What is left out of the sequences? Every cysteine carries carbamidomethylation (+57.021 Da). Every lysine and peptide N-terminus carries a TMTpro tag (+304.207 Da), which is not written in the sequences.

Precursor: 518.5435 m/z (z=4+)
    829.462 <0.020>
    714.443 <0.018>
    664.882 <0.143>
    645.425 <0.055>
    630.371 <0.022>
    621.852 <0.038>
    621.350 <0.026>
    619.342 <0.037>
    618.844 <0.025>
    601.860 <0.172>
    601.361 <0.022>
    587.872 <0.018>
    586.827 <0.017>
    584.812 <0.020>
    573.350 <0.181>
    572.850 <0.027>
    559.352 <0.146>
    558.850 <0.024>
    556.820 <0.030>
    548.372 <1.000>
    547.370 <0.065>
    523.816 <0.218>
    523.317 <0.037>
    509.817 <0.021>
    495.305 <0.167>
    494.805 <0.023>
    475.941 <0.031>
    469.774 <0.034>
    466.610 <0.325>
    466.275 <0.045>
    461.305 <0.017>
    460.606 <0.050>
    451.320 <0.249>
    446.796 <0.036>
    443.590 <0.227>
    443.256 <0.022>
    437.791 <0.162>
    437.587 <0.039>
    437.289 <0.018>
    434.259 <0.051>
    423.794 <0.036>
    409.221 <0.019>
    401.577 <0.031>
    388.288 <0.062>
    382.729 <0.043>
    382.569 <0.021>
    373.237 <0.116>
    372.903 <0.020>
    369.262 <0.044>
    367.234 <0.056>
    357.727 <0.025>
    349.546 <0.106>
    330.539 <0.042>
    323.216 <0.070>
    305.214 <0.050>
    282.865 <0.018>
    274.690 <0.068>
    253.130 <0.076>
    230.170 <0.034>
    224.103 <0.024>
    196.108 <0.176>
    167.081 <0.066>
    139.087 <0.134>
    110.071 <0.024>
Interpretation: KDHNVGS[+79.9663]PPK
Assignment confidence: high
Modifications: phosphorylation on S7 | Elemental formula: C70[13C]21H151N18[15N]6O27P | Calculated mass: 2070.1445 Da | Share of listed intensity explained: 42% | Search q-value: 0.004 | Observed mass: 2070.145 Da | Specificity: one end was not made by the enzyme | Order not fixed by the main ion series: D2-H3, N4-V5
Interpreted peaks: {"y2": 548.372, "y1": 451.320, "b5(2+)": 601.860, "b3(2+)": 495.305, "b7-H3PO4(2+)": 664.882, "y3(2+)": 323.216, "y2(2+)": 274.690, "y3": 645.425, "whole tag": 305.214, "b1(2+)": 369.262, "b3(3+)": 330.539, "b6-NH3(2+)": 621.852, "b5(3+)": 401.577, "y4-H3PO4(2+)": 357.727, "H immonium": 110.071, "b6(2+)": 630.371, "y4-H3PO4": 714.443}

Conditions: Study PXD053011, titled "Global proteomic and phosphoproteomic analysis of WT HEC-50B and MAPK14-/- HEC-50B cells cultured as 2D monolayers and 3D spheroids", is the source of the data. Taxonomy: Homo sapiens. The sample: strain: HEC-50B; material: cells; time: 12 days culture; extract: phosphopeptides (Fe-NTA enrichment); mixed conditions: wild type and MAPK14 knockout, 2D monolayer and 3D spheroid; fraction: 1. Digestion protease: trypsin. Tandem mass spectra were obtained on Orbitrap Exploris 480 by means of HCD fragmentation.